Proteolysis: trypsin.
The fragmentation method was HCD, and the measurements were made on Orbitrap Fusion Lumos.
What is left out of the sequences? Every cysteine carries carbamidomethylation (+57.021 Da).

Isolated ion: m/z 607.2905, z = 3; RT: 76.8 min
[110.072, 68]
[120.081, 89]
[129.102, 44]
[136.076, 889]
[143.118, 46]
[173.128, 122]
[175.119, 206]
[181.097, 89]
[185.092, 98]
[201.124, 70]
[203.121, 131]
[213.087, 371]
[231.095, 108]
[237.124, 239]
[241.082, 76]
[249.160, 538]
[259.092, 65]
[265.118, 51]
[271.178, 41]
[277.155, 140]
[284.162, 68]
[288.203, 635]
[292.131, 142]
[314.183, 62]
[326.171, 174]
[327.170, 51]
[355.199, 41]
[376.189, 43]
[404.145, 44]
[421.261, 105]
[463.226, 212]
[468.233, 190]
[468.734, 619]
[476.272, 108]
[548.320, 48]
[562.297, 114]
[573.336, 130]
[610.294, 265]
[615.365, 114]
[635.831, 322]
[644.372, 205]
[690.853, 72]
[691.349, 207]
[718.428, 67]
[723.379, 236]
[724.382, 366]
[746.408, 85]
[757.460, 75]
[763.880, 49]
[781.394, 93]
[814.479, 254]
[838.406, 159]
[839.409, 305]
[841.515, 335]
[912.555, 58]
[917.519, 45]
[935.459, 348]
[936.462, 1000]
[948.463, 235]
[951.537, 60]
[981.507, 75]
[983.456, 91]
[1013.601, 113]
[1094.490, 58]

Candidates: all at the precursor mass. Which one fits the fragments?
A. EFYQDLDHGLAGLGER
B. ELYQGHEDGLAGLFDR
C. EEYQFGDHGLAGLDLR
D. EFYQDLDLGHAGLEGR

C, that is, EEYQFGDHGLAGLDLR.

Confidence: 99%
Assignments:
ion	m/z
y1	175.119
y2	288.203
y5	573.336
y6	644.372
y7	757.460
y8	814.479
y9	951.537
y9^2+	476.272
y11^2+	562.297
y12^2+	635.831
y14^2+	781.394
b2	259.092
y2-NH3	271.178
y13-H2O^2+	690.853
y13-NH3^2+	691.349
b2-H2O	241.082
b3-H2O	404.145
a2	231.095
immonium H	110.072
immonium F	120.081
immonium Y	136.076
Looks chimeric with: YLPDLFSSNR (2+, m/z 606.31): b2 277.155, y4 463.226, y5 610.294, y6 723.379, y7 838.406, y8 935.459